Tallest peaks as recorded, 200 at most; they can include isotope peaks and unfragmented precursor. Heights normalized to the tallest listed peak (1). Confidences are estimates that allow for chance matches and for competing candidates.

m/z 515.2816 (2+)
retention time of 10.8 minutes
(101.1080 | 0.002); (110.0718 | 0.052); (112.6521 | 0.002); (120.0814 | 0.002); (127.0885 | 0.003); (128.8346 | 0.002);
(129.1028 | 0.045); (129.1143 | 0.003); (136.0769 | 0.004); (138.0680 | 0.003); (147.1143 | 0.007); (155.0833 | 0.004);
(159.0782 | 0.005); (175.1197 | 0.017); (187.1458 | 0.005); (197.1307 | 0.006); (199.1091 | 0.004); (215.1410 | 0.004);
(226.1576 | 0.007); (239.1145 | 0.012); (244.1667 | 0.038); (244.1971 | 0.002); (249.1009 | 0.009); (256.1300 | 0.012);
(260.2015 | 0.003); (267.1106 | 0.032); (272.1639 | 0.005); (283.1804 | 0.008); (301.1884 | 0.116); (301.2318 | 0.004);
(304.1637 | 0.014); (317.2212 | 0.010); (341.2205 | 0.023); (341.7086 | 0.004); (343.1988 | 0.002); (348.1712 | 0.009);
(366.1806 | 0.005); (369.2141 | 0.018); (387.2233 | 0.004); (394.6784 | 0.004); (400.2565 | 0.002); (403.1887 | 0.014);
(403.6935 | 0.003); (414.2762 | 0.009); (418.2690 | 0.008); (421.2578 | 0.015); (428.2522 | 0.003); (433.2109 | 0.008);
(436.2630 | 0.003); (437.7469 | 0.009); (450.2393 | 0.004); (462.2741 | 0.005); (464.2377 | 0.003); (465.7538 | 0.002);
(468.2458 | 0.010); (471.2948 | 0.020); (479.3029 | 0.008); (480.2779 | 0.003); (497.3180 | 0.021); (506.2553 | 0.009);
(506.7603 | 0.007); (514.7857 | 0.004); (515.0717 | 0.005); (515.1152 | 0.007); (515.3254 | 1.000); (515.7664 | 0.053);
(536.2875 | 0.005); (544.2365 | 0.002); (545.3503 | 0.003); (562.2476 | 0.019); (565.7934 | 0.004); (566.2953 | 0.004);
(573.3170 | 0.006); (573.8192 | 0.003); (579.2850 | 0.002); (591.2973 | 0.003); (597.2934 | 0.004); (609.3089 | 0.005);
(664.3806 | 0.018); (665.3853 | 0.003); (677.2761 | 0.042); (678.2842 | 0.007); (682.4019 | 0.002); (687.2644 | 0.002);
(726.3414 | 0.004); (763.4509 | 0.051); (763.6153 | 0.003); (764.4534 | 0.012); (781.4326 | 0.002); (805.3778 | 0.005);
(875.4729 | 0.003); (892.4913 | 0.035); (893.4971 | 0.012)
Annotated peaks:
immonium H	110.0718
y6	763.4509
y7	892.4913
b2	267.1106
y5	664.3806
y1	175.1197
y3	421.2578
a2	239.1145
y6 iso1	764.4534
y7 iso1	893.4971
y7-H2O++	437.7469
b2-H2O	249.1009
b3-H2O	348.1712
b3	366.1806
y4	536.2875
b5	609.3089
y5 iso1	665.3853
y7-NH3	875.4729
b5-H2O	591.2973
immonium R	129.1143
int(VKD)	343.1988
immonium F	120.0814
immonium K	101.1080
Top hit: HEVKDVFR
Probability correct: 0.99
Theoretical neutral mass: 1028.5403 Da; Precursor error: +8.1 ppm; Explained intensity: 16%; Bonds covered: 6 of 7; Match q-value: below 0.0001; Source protein: DNA-directed RNA polymerase subunit beta (rpoB, Q727C7); Residues: 1161-1168; Protein's organism: Nitratidesulfovibrio vulgaris; Observed mass: 1028.549 Da; Residues whose order the peaks leave open: V6-F7

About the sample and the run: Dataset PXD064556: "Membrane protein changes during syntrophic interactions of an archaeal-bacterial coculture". The study covers Nitratidesulfovibrio vulgaris str. Hildenborough and Methanococcus maripaludis S2. Sample details: material: whole cells; medium: CCMA medium, anaerobic, 37 °C; time: stationary phase. The proteins had been digested by trypsin. The peptide ions were fragmented by HCD; the mass spectrometer was Orbitrap Exploris 480.